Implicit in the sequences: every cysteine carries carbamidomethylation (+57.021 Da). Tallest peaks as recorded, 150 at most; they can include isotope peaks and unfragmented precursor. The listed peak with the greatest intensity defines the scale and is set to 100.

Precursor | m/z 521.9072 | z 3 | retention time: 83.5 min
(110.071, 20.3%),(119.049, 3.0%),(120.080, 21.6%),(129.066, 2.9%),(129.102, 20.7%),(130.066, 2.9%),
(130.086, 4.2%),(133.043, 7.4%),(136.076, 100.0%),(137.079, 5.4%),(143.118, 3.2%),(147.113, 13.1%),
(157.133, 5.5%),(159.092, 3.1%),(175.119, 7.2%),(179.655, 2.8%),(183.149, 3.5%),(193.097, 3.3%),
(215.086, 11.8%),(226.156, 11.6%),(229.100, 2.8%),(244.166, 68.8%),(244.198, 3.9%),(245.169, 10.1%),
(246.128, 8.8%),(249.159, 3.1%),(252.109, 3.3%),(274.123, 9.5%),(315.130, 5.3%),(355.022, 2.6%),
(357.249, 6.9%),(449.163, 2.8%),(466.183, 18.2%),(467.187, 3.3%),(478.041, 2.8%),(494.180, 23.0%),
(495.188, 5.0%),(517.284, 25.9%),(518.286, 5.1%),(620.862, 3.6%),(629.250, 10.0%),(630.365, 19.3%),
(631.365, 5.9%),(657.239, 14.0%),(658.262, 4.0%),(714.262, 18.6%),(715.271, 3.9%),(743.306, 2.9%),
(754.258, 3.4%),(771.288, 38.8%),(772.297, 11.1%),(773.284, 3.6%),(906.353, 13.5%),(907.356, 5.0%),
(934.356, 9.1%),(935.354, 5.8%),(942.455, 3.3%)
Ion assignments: 147.11 is y1 +K, 244.17 is y2 +P, 357.25 is y3 +L, 517.28 is y4 +C, 630.37 is y5 +L, 494.18 is b4, 657.24 is b5 +Y, 714.26 is b6 +G, 771.29 is b7 +G, 934.36 is b8 +Y, 129.10 is y1-H2O, 130.09 is y1-NH3, 226.16 is y2-H2O, 754.26 is b7-NH3, 133.04 is a1, 466.18 is a4, 629.25 is a5, 906.35 is a8, 246.13 is LC-CO internal, 274.12 is LC internal, 110.07 is immonium H, 136.08 is immonium Y, 137.08 is immonium Y isotope, 245.17 is y2 isotope, 467.19 is a4 isotope, 495.19 is b4 isotope, 518.29 is y4 isotope, 631.37 is y5 isotope, 715.27 is b6 isotope, 772.30 is b7 isotope, 907.36 is a8 isotope, 935.35 is b8 isotope
Match: CVN[Ammonia-loss]HYGGYLCLPK, leaning

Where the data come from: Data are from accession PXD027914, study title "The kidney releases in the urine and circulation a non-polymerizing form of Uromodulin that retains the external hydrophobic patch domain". The sample analysed here came from Homo sapiens. Recorded for this sample: material: urine; method: Orbitrap Exploris 480, FAIMS 3 compensation voltages, 180 min gradient. Proteolytic enzyme: trypsin. Fragmentation was carried out by HCD.